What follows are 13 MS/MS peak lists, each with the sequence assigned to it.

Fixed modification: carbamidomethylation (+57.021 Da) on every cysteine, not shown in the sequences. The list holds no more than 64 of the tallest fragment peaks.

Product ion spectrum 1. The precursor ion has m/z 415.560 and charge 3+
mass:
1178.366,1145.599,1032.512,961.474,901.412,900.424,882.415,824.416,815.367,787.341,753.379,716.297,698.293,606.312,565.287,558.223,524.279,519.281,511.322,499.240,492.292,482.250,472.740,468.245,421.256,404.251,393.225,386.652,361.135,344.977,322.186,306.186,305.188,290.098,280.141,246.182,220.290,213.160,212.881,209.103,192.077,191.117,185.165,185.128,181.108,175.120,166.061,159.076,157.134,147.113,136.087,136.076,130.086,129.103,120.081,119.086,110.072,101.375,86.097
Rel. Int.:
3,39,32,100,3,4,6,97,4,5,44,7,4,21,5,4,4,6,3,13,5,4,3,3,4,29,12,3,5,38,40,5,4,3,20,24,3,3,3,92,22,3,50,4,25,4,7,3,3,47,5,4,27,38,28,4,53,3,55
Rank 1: VLAHAFSDSAVK [0.99]
Molecular formula: C56H89N15O17
Calculated monoisotopic mass: 1243.6561 Da
Bonds covered: 10 of 11
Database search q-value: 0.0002
Assignments:
86.097,imm(L/I)
110.072,imm(H)
120.081,imm(F)
129.103,y1-H2O
130.086,y1-NH3
147.113,y1
157.134,int LA-CO
159.076,int SA
181.108,int AH-CO
185.128,int LA
185.165,a2
209.103,int AH
213.160,b2
246.182,y2
280.141,int AHA
290.098,int SDS
322.186,int LAH
361.135,int SDSA
393.225,int LAHA
404.251,y4
421.256,b4
492.292,b5
519.281,y5
606.312,y6
753.379,y7
824.416,y8
961.474,y9
1032.512,y10
1145.599,y11

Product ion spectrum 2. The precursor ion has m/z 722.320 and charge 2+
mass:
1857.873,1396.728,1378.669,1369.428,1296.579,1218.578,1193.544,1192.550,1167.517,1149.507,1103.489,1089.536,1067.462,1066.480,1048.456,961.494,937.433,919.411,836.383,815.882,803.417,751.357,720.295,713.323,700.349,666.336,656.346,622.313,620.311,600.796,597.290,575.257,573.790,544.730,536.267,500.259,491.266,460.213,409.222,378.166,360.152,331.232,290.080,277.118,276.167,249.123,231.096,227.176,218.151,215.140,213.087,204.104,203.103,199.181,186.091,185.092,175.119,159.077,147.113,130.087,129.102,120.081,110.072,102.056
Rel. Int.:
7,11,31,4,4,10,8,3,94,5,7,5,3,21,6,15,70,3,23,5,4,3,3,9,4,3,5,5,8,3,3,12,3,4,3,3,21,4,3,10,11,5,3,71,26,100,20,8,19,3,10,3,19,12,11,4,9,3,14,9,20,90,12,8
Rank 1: FETETDTECIAK [0.99]
Molecular formula: C60H94N14O25S
Calculated monoisotopic mass: 1442.6235 Da
Bonds covered: 10 of 11
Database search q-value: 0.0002
Assignments:
102.056,imm(E)
120.081,imm(F)
129.102,y1-H2O
130.087,y1-NH3
147.113,y1
203.103,int ET-CO
204.104,int ET-CO iso1
213.087,int ET-H2O
218.151,y2
231.096,int ET
249.123,a2
277.118,b2
290.080,int EC
331.232,y3
360.152,b3-H2O
378.166,b3
460.213,y8-H2O++
491.266,y4
575.257,y10-H2O++
620.311,y5
713.323,parent-H2O++
836.383,y7
919.411,y8-H2O
937.433,y8
1048.456,y9-H2O
1066.480,y9
1149.507,y10-H2O
1167.517,y10
1296.579,y11

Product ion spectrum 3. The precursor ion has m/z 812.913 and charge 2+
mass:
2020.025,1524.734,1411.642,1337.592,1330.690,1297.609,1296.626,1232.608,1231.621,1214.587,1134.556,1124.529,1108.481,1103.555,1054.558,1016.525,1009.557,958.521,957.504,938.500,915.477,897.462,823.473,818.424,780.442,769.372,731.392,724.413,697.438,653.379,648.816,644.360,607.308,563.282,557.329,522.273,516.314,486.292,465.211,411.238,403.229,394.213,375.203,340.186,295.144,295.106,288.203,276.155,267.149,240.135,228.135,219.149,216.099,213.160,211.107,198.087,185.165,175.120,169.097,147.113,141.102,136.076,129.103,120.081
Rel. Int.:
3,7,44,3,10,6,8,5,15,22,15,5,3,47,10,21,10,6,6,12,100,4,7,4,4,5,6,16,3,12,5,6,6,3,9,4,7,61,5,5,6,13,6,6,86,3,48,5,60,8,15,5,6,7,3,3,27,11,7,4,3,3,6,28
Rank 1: FFVQSTPSSSAPLEK [0.99]
Molecular formula: C74H113N17O24
Calculated monoisotopic mass: 1623.8144 Da
Bonds covered: 12 of 14
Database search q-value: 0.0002
Assignments:
120.081,imm(F)
129.103,y1-H2O
141.102,int AP-CO
147.113,y1
169.097,int AP
198.087,int QS-H2O
216.099,int QS
228.135,int VQ
267.149,a2
276.155,y2
295.144,b2
340.186,int PLE
375.203,int FVQ
394.213,b3
486.292,y4
522.273,b4
557.329,y5
607.308,y12-H2O++
644.360,y6
731.392,y7
818.424,y8
897.462,y9-H2O
915.477,y9
1016.525,y10
1103.555,y11
1214.587,y12-NH3
1231.621,y12
1330.690,y13

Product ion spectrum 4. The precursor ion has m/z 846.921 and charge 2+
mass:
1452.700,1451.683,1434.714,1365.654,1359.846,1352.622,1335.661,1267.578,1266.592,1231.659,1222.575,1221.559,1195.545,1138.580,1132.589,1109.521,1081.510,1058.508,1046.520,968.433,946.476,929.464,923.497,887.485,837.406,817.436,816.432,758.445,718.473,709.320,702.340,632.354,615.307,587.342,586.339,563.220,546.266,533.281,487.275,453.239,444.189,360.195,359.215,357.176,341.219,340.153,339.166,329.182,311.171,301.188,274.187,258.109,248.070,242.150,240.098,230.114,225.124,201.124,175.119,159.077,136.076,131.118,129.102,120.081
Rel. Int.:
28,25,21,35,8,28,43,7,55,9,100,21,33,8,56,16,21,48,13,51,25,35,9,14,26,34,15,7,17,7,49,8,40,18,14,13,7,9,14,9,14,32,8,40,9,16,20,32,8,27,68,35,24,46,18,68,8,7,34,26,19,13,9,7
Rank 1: IQVENYEGQVATWR [0.99]
Molecular formula: C75H113N21O24
Calculated monoisotopic mass: 1691.8267 Da
Bonds covered: 7 of 13
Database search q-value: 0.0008
Assignments:
136.076,imm(Y)
175.119,y1
225.124,b2-NH3
242.150,b2
341.219,b3
453.239,b4-NH3
533.281,y4
546.266,y9-H2O++
632.354,y5
817.436,y7
946.476,y8
1352.622,y11
1451.683,y12

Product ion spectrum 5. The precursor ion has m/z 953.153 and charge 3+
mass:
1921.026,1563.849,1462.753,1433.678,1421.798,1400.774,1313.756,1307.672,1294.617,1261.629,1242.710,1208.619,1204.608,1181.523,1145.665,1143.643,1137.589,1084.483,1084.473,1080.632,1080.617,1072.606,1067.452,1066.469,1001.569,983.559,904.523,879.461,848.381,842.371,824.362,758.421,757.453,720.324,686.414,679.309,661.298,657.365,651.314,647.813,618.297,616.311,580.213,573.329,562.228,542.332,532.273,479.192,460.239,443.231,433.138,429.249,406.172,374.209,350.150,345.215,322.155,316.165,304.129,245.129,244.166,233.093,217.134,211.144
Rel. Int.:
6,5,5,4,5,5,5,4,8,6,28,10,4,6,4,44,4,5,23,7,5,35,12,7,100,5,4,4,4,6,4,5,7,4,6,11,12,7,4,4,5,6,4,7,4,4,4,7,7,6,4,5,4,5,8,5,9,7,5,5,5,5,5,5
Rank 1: WYETVYNQPIYSAVAAPFALLDTPK [0.99]
Molecular formula: C137H197N29O38
Calculated monoisotopic mass: 2856.4374 Da
Bonds covered: 20 of 24
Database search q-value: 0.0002
Assignments:
211.144,int PI
217.134,int PF-CO
244.166,y2
245.129,int PF
316.165,int APF
322.155,a2
345.215,y3
350.150,b2
374.209,int PIY
406.172,int YNQ
429.249,int PFAL
460.239,y4
479.192,b3
532.273,int PIYSA
542.332,int PFALL
562.228,b4-H2O
573.329,y5
651.314,a5
657.365,int PFALLD
661.298,b5-H2O
679.309,b5
686.414,y6
757.453,y7
824.362,b6-H2O
842.371,b6
904.523,y8
983.559,y9-H2O
1001.569,y9
1066.469,b8-H2O
1067.452,b8-NH3
1072.606,y10
1084.473,b8
1143.643,y11
1181.523,b9
1242.710,y12
1294.617,b10
1313.756,y13
1400.774,y14
1563.849,y15

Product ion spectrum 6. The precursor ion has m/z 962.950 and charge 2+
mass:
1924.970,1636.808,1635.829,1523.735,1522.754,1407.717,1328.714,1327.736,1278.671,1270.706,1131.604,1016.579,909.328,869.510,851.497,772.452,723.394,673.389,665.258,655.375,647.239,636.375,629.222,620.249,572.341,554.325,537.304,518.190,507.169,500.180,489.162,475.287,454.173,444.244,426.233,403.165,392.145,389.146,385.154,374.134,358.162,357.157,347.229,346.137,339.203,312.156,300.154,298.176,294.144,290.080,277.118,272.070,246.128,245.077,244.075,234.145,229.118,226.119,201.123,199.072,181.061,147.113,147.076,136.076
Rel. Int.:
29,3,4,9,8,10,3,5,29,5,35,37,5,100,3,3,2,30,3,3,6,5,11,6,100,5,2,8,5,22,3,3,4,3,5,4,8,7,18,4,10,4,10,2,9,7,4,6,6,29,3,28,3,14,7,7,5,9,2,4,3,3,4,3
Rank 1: ECLDEFDFPVTPQLSK [0.99]
Molecular formula: C86H129N19O29S
Calculated monoisotopic mass: 1923.8924 Da
Bonds covered: 14 of 15
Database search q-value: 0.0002
Assignments:
147.113,y1
201.123,int VT
226.119,int PQ
229.118,int LD
234.145,y2
245.077,int DE
272.070,b2-H2O
277.118,int EF
290.080,b2
298.176,int PVT
339.203,int PQL
347.229,y3
358.162,int LDE
374.134,int DEF-H2O
385.154,b3-H2O
389.146,int CLD
392.145,int DEF
403.165,b3
426.233,int VTPQ
475.287,y4
500.180,b4-H2O
507.169,int DEFD
518.190,b4
554.325,y5-H2O
572.341,y5
629.222,b5-H2O
636.375,int PVTPQL
647.239,b5
655.375,y6-H2O
673.389,y6
772.452,y7
851.497,y8-H2O
869.510,y8
909.328,b7
1016.579,y9
1131.604,y10
1278.671,y11
1407.717,y12
1522.754,y13
1635.829,y14

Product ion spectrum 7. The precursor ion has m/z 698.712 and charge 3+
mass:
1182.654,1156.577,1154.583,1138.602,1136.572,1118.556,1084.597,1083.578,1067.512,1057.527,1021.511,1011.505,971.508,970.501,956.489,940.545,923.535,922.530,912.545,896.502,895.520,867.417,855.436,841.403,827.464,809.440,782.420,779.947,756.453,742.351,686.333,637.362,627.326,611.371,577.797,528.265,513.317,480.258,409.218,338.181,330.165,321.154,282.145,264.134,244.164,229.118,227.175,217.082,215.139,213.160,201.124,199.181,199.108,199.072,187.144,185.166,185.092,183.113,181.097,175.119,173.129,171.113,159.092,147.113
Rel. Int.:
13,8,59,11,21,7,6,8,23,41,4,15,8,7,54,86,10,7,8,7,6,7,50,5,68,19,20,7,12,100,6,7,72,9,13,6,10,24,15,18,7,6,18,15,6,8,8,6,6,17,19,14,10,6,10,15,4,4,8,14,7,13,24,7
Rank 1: KLQQLSELPTTIDFAAYR [0.99]
Molecular formula: C95H152N24O29
Calculated monoisotopic mass: 2093.1157 Da
Bonds covered: 11 of 17
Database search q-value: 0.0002
Assignments:
171.113,int PT-CO
173.129,int LS-CO
175.119,y1
181.097,int PT-H2O
183.113,int LS-H2O
187.144,int TI-CO
199.072,int SE-H2O
199.108,int PT
201.124,int LS
215.139,int TI
217.082,int SE
229.118,int ID
321.154,y2-NH3
330.165,int LSE
338.181,y2
409.218,y3
480.258,y4
528.265,int PTTID
577.797,y10++
627.326,y5
742.351,y6
809.440,b7-H2O
827.464,b7
855.436,y7
912.545,a8
922.530,b8-H2O
940.545,b8
956.489,y8
1057.527,y9
1136.572,y10-H2O
1154.583,y10

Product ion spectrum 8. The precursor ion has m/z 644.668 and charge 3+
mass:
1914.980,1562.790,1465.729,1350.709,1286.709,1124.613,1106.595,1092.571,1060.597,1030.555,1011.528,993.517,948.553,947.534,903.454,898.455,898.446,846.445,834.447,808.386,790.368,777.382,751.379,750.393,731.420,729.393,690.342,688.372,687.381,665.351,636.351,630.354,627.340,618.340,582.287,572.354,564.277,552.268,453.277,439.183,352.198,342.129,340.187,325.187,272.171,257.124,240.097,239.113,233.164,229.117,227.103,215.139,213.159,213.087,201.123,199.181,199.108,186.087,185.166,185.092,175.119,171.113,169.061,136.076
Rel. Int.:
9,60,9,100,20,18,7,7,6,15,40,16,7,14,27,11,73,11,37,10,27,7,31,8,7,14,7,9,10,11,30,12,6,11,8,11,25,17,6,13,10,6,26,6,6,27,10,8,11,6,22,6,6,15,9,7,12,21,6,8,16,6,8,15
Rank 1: QGALPDPELIFDSVM[+15.9949]KR [0.99]
Molecular formula: C85H138N22O27S
Calculated monoisotopic mass: 1930.9822 Da
Bonds covered: 11 of 16
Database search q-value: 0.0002
Assignments:
169.061,b2-NH3
175.119,y1
185.092,int PD-CO
186.087,b2
199.108,int PE-CO
213.087,int PD
227.103,int PE
239.113,b3-H2O
240.097,b3-NH3
257.124,b3
340.187,int PEL
342.129,int DPE
352.198,b4-H2O
439.183,int PDPE
552.268,int PDPEL
564.277,b6-H2O
572.354,y5-CH4SO
582.287,b6
618.340,y5-H2O
636.351,y5
665.351,int PDPELI
687.381,y6-CH4SO
751.379,y6
790.368,b8-H2O
808.386,b8
834.447,y7-CH4SO
898.446,y7
903.454,b9-H2O
947.534,y8-CH4SO
993.517,y8-H2O
1011.528,y8
1106.595,y9-H2O
1124.613,y9
1286.709,y11-CH4SO
1350.709,y11
1465.729,y12
1562.790,y13

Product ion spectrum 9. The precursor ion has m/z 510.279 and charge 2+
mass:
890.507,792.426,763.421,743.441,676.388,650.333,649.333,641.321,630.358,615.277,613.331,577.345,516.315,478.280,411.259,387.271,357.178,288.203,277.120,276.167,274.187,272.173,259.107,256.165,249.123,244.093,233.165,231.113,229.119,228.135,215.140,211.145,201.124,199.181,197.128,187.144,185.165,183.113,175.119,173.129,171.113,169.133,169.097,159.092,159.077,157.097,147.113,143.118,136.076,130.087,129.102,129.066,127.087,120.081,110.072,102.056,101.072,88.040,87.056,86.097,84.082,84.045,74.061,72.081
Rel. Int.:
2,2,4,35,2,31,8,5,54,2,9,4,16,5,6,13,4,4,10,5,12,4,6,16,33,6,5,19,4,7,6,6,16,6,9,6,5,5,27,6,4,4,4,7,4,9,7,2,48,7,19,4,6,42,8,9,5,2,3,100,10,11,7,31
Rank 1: EFLNELVR [0.99]
Molecular formula: C46H74N12O14
Calculated monoisotopic mass: 1018.5447 Da
Bonds covered: 7 of 7
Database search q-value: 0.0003
Assignments:
72.081,imm(V)
84.045,imm(E-H2O)
86.097,imm(L/I)
87.056,imm(N)
102.056,a1
120.081,imm(F)
175.119,y1
228.135,int LN
244.093,int NE
249.123,a2
259.107,b2-H2O
274.187,y2
277.120,b2
357.178,int LNE
387.271,y3
516.315,y4
613.331,y5-NH3
615.277,b5-H2O
630.358,y5
743.441,y6
890.507,y7

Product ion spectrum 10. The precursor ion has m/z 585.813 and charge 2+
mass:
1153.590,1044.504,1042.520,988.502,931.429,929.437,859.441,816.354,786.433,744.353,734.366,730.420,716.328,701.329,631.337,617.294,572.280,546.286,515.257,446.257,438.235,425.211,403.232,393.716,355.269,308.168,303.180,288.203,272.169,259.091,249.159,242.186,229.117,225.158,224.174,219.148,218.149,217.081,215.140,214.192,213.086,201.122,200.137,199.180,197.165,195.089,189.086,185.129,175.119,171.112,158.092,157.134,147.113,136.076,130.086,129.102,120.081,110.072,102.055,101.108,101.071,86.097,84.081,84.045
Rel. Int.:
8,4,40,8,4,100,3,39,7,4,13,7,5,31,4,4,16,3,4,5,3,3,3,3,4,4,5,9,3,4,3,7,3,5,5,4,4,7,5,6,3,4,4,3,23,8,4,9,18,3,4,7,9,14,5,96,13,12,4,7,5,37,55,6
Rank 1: KIIDEFYSR [0.99]
Molecular formula: C54H83N13O16
Calculated monoisotopic mass: 1169.6081 Da
Bonds covered: 7 of 8
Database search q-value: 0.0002
Assignments:
84.045,imm(E-H2O)
84.081,imm(K-NH3)
86.097,imm(L/I)
101.108,a1
102.055,imm(E)
120.081,imm(F)
136.076,imm(Y)
158.092,y1-NH3
175.119,y1
201.122,int ID-CO
214.192,a2
224.174,b2-H2O
225.158,b2-NH3
229.117,int ID
242.186,b2
355.269,b3
425.211,y3
572.280,y4
701.329,y5
816.354,y6
929.437,y7
1042.520,y8

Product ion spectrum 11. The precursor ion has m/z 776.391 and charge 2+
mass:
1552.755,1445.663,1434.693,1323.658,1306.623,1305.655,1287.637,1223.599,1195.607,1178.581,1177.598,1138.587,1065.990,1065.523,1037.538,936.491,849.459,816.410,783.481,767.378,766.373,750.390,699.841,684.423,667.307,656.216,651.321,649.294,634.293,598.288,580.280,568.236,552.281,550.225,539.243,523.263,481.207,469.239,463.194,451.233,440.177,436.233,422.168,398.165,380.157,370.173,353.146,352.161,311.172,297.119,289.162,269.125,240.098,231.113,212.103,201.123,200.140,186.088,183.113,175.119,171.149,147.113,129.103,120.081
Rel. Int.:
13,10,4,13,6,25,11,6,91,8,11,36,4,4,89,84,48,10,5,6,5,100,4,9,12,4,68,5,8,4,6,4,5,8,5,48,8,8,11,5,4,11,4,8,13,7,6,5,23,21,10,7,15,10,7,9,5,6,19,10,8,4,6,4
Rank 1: [-17.0265]-QGQDEDLVGVQRPK [0.90]
Molecular formula: C65H106N20O24
Calculated monoisotopic mass: 1550.7689 Da
Bonds covered: 4 of 13
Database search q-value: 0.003
Assignments:
129.103,y1-H2O
147.113,y1
269.125,a3
297.119,b3
656.216,b6
783.481,y7

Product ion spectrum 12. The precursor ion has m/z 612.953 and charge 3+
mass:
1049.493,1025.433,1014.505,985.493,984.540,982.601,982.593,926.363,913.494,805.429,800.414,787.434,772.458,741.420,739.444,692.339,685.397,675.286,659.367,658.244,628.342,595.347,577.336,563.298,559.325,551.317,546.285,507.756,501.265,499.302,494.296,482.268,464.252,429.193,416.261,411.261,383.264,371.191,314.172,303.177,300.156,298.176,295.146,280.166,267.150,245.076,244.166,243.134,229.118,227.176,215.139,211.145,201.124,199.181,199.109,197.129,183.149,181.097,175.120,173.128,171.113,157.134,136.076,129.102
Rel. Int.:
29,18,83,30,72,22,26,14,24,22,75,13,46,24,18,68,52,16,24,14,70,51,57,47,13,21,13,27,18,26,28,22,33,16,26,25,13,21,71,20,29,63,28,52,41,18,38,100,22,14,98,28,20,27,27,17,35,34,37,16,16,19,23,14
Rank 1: GNEQM[+15.9949]VLDELEM[+15.9949]LQR [0.90]
Molecular formula: C74H125N21O29S2
Calculated monoisotopic mass: 1835.8393 Da
Bonds covered: 8 of 14
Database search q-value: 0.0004
Assignments:
175.120,y1
303.177,y2
416.261,y3
499.302,y4-CH4SO
563.298,y4
628.342,y5-CH4SO
658.244,b6-NH3
675.286,b6
692.339,y5
805.429,y6
985.493,y8-CH4SO
1049.493,y8

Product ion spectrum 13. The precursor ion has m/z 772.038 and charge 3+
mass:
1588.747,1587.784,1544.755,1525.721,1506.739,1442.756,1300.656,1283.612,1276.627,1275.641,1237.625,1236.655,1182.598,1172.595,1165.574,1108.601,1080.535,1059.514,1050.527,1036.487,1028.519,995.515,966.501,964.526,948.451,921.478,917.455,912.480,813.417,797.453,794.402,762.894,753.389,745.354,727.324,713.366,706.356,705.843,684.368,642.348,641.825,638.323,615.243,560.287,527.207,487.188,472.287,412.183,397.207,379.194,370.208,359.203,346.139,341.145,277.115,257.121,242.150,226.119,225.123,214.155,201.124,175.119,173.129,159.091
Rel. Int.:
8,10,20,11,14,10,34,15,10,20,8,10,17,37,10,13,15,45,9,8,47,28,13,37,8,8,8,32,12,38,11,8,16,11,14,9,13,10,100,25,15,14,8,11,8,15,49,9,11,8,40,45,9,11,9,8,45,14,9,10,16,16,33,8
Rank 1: TVDPQDAPNTPQEFTIHFEK [0.90]
Molecular formula: C103H152N26O35
Calculated monoisotopic mass: 2313.0913 Da
Bonds covered: 6 of 19
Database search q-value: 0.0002
Assignments:
173.129,a2
201.124,b2
379.194,y6-NH3++
560.287,y4
638.323,y10++
727.324,b7
794.402,y13++
921.478,y7
1050.527,y8
1275.641,y10
1587.784,y13

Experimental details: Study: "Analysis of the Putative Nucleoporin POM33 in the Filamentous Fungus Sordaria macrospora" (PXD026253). Species: Sordaria macrospora. Enzyme used for proteolysis: trypsin. The mass spectrometer used for acquisition was Q Exactive HF. Multiply charged fragments may be listed at their singly charged m/z, since the data were charge-deconvoluted.